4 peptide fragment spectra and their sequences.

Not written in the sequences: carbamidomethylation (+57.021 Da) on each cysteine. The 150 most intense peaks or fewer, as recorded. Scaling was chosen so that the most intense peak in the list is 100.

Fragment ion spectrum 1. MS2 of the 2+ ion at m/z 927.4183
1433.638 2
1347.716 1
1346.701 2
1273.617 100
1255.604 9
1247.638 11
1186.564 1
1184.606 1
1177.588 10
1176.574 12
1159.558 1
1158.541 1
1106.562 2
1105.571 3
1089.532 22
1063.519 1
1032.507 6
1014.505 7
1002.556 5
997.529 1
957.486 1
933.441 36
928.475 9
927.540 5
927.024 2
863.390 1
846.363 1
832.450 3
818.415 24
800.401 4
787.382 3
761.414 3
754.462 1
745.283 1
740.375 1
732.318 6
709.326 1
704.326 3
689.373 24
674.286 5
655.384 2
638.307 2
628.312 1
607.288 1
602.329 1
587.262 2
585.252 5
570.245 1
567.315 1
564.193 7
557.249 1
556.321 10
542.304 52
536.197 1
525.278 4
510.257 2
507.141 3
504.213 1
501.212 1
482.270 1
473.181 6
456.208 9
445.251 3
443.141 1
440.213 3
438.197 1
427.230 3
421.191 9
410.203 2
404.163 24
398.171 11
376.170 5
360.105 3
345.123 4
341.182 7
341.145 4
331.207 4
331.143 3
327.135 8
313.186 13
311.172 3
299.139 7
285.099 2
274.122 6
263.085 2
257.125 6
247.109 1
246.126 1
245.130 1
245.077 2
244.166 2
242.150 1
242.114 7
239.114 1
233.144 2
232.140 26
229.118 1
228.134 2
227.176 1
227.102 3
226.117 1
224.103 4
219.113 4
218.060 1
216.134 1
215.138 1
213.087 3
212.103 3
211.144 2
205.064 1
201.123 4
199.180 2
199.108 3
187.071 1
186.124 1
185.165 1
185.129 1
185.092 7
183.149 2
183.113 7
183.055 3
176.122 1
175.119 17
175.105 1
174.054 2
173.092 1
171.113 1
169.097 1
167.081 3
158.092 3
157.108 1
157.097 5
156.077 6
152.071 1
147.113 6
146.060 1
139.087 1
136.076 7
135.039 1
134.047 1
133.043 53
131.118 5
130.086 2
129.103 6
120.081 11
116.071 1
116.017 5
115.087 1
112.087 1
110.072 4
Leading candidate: CFLCPSGVDEFPNVGR
Probability correct: 0.98
PTMs: only the fixed ones
Calculated monoisotopic mass: 1852.8236 Da
Precursor error: -0.9 ppm
Backbone bonds with an ion: 13 of 15
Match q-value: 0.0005
Order taken from the database: C1-L3
Interpreted peaks: 112.09 = immonium R-17, 120.08 = immonium F, 129.10 = int. GV-28, 133.04 = a1, 134.05 = a1 M+1, 157.10 = int. GV, 157.11 = y1-18, 158.09 = y1-17, 167.08 = int. PS-18, 175.12 = y1, 176.12 = y1 M+1, 185.09 = int. PS, 212.10 = int. PN, 224.10 = int. PSG-18, 232.14 = y2, 233.14 = y2 M+1, 242.11 = int. PSG, 245.08 = int. DE, 245.13 = int. FP, 246.13 = int. LC-28, 274.12 = int. LC, 311.17 = int. PNV, 331.21 = y3, 341.18 = int. PSGV, 345.12 = int. CPS, 421.19 = b3, 445.25 = y4, 456.21 = int. PSGVD, 525.28 = y5-17, 542.30 = y5, 585.25 = int. PSGVDE, 628.31 = y12-18^2+, 689.37 = y6, 800.40 = y7-18, 818.42 = y7, 933.44 = y8, 1014.51 = y9-18, 1032.51 = y9, 1089.53 = y10, 1176.57 = y11, 1255.60 = y12-18, 1273.62 = y12, 1433.64 = y13

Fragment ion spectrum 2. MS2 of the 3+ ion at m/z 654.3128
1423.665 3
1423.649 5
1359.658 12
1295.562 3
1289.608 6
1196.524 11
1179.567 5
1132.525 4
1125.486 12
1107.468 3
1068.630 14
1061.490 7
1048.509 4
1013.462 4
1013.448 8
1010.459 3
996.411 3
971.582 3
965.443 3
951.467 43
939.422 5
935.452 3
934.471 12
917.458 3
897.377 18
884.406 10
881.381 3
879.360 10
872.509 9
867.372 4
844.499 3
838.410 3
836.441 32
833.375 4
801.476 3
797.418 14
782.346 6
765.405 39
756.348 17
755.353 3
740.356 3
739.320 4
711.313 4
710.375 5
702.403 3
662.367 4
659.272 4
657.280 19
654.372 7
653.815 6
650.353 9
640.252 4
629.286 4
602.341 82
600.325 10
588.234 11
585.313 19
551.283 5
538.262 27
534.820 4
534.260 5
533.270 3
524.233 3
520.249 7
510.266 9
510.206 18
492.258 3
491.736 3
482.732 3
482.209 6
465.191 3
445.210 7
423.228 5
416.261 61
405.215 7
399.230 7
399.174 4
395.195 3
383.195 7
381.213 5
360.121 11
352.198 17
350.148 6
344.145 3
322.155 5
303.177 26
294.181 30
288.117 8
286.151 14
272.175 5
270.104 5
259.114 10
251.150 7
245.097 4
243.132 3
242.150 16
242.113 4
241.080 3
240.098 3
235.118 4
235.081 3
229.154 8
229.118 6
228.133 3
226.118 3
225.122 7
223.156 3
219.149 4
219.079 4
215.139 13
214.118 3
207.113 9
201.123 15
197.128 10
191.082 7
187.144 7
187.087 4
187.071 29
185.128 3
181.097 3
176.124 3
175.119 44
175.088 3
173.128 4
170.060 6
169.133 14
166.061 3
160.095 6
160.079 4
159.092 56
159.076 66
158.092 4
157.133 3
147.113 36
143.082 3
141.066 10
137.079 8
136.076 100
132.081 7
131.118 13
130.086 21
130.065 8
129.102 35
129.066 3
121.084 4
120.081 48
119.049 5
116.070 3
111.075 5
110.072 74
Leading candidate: DATLHPM[Oxidation]DIDAYWLQR
Probability correct: 0.99
PTMs: oxidation on M7
Calculated monoisotopic mass: 1959.9149 Da
Precursor error: +0.9 ppm
Backbone bonds with an ion: 12 of 15
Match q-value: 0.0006
Order taken from the database: D1-A2, L4-H5, P6-M7
Interpreted peaks: 110.07 = immonium H, 111.08 = immonium H M+1, 136.08 = immonium Y, 137.08 = immonium Y M+1, 158.09 = y1-17, 159.08 = a2, 159.09 = immonium W, 160.08 = a2 M+1, 160.10 = immonium W M+1, 175.12 = y1, 176.12 = y1 M+1, 187.07 = b2, 187.14 = int. TL-28, 197.13 = int. TL-18, 201.12 = int. DI-28, 215.14 = int. TL, 223.16 = int. LH-28, 229.12 = int. DI, 235.12 = int. HP, 242.15 = int. LQ, 245.10 = int. PM[Oxidation], 251.15 = int. LH, 286.15 = y2-17, 288.12 = b3, 303.18 = y2, 322.16 = int. YW-28, 344.15 = int. DID, 350.15 = int. YW, 352.20 = int. TLH, 360.12 = int. PM[Oxidation]D, 383.20 = b4-18, 399.23 = y3-17, 416.26 = y3, 510.27 = a5, 520.25 = b5-18, 538.26 = b5, 585.31 = y4-17, 588.23 = int. PM[Oxidation]DID, 602.34 = y4, 659.27 = int. PM[Oxidation]DIDA, 765.41 = y5, 782.35 = b7, 833.38 = b8-64, 836.44 = y6, 879.36 = b8-18, 897.38 = b8, 951.47 = y7, 1010.46 = b9, 1061.49 = b10-64, 1107.47 = b10-18, 1125.49 = b10, 1132.53 = b11-64, 1196.52 = b11, 1423.67 = y11

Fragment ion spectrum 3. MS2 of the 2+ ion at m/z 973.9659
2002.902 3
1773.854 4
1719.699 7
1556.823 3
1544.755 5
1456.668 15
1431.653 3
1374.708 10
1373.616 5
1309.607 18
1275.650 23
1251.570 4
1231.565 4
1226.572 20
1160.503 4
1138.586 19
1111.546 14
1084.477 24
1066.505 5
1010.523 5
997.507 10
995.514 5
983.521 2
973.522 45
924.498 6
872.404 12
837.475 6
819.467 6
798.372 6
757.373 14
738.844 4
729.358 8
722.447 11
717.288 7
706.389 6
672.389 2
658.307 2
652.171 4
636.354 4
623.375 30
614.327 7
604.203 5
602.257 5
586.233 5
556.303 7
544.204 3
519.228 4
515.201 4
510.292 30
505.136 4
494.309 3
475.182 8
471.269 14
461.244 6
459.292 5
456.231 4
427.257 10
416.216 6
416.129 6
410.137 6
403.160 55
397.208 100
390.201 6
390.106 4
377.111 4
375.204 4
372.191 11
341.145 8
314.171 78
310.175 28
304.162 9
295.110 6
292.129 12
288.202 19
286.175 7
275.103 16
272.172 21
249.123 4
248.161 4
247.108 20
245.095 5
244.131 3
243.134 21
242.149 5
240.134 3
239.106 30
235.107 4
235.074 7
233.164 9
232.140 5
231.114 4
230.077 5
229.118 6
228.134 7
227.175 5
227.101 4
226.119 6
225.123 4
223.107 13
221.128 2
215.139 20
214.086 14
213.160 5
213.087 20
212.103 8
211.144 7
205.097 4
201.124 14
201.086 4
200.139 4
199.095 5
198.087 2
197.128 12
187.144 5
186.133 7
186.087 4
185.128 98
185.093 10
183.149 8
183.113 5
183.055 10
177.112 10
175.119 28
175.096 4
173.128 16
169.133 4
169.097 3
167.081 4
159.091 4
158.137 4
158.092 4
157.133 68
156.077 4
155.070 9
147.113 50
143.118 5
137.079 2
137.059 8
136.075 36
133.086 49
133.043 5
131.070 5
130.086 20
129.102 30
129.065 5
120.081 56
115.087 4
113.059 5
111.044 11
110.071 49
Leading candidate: ALELFM[Oxidation]DNCDVLISYK
Probability correct: 0.99
PTMs: oxidation on M6
Calculated monoisotopic mass: 1945.9165 Da
Precursor error: +0.4 ppm
Backbone bonds with an ion: 14 of 15
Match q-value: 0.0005
Order taken from the database: A1-L2
Interpreted peaks: 120.08 = immonium F, 129.10 = y1-18, 130.09 = y1-17, 133.04 = immonium C(cam), 136.08 = immonium Y, 137.08 = immonium Y M+1, 147.11 = y1, 157.13 = a2, 158.14 = a2 M+1, 173.13 = int. IS-28, 183.11 = int. IS-18, 185.13 = b2, 186.13 = b2 M+1, 201.12 = int. IS, 213.16 = int. VL, 215.14 = int. LE-28, 225.12 = int. LE-18, 227.18 = int. LI, 230.08 = int. DN, 243.13 = int. LE, 286.18 = a3, 295.11 = int. FM[Oxidation], 310.18 = y2, 314.17 = b3, 372.19 = int. ELF-18, 377.11 = int. M[Oxidation]DN, 390.11 = int. DNC, 390.20 = int. ELF, 397.21 = y3, 410.14 = int. FM[Oxidation]D, 427.26 = b4, 505.14 = int. DNCD, 510.29 = y4, 623.38 = y5, 722.45 = y6, 819.47 = y7-18, 837.48 = y7, 997.51 = y8, 1111.55 = y9, 1226.57 = y10, 1309.61 = y11-64, 1373.62 = y11, 1456.67 = y12-64

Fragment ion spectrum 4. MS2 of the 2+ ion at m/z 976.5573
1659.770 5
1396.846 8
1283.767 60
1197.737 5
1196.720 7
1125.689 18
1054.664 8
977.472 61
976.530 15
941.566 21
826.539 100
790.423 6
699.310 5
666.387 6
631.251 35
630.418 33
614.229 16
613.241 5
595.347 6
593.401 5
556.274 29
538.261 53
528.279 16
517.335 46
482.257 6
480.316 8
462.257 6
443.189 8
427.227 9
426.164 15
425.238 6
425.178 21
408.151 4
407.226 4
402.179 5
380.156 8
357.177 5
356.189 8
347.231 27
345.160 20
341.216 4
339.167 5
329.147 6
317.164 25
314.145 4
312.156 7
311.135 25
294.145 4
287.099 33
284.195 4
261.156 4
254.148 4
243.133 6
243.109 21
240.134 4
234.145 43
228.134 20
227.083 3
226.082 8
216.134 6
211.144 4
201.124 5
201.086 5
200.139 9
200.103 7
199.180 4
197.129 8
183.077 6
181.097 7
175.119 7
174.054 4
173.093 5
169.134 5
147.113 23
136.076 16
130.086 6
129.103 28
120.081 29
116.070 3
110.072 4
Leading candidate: EAQNLISAAIDPVIGLLSK
Probability correct: 0.99
PTMs: none
Calculated monoisotopic mass: 1951.0990 Da
Precursor error: +0.5 ppm
Backbone bonds with an ion: 15 of 18
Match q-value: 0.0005
Order taken from the database: E1-A2, P12-V13, G15-L16
Interpreted peaks: 129.10 = y1-18, 130.09 = y1-17, 147.11 = y1, 169.13 = int. PV-28, 173.09 = a2, 183.08 = b2-18, 197.13 = int. PV, 200.10 = int. AQ, 200.14 = int. NL-28, 201.09 = b2, 201.12 = int. IS, 216.13 = y2-18, 228.13 = int. NL, 234.15 = y2, 243.11 = int. QN, 284.20 = int. IGL, 311.14 = b3-18, 312.16 = int. DPV, 314.15 = int. AQN, 329.15 = b3, 341.22 = int. NLI, 347.23 = y3, 425.18 = b4-18, 425.24 = int. IDPV, 426.16 = b4-17, 427.23 = int. AQNL, 443.19 = b4, 480.32 = int. PVIGL, 517.34 = y5, 528.28 = a5, 538.26 = b5-18, 556.27 = b5, 593.40 = int. PVIGLL, 630.42 = y6, 826.54 = y8, 941.57 = y9, 1054.66 = y10, 1125.69 = y11, 1196.72 = y12, 1283.77 = y13, 1396.85 = y14

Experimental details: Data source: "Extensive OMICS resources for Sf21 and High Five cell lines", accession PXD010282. Species listed for the study: Spodoptera frugiperda and Trichoplusia ni. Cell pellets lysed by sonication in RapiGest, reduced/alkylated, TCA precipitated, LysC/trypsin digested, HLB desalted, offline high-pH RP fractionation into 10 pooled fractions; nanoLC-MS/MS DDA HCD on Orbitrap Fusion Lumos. Protease: trypsin. Fragment m/z values are singly charged equivalents where a charge could be assigned, and as recorded otherwise.